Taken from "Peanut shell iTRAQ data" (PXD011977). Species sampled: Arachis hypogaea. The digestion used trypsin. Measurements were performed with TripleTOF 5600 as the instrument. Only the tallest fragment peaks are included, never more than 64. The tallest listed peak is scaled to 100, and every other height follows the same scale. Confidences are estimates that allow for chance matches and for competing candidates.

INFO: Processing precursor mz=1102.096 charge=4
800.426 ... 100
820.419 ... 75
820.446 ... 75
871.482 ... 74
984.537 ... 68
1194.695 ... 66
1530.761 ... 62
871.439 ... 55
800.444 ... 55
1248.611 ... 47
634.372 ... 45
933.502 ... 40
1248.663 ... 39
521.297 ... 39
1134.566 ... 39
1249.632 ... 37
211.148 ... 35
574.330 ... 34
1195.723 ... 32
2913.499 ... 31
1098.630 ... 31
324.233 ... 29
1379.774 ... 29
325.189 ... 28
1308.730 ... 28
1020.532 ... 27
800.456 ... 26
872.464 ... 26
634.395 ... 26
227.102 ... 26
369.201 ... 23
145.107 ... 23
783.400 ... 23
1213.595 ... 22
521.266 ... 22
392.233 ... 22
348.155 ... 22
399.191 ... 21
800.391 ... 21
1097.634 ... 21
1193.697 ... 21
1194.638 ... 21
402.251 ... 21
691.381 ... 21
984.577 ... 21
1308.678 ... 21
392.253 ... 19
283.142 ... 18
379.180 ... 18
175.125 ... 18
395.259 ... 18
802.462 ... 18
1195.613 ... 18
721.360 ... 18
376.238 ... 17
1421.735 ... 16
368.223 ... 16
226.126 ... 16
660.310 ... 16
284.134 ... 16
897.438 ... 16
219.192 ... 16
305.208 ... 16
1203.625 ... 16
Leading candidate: (+304.21)-SELGELSNNPQGLLLEAIHSAGYSGALANPLLAPETALNR [strong]
PTMs: an iTRAQ 8-plex tag on the N-terminus; Elemental formula: C186[13C]7H314N53[15N]O63; Calculated mass: 4404.3232 Da; Intensity explained: 42%; Bonds covered: 17 of 39; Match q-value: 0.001; Precursor neutral mass: 4404.355 Da
Peak assignments:
| m/z | ion |
|---|---|
| 283.14 | internal-PQG |
| 325.19 | internal-NPL |
| 399.19 | internal-APET |
| 402.25 | y3 |
| 521.30 | b2 |
| 574.33 | y5 |
| 634.37 | b3 |
| 691.38 | b4 |
| 783.40 | y7-NH3 |
| 800.43 | y7 |
| 820.45 | b5 |
| 933.50 | b6 |
| 984.54 | y9 |
| 1020.53 | b7 |
| 1097.63 | y10 |
| 1194.70 | y11 |
| 1195.61 | b20-NH3 2+ |
| 1308.73 | y12 |
| 1379.77 | y13 |
| 1421.74 | b25 2+ |
| 1530.76 | b12 |
| 2913.50 | b26 |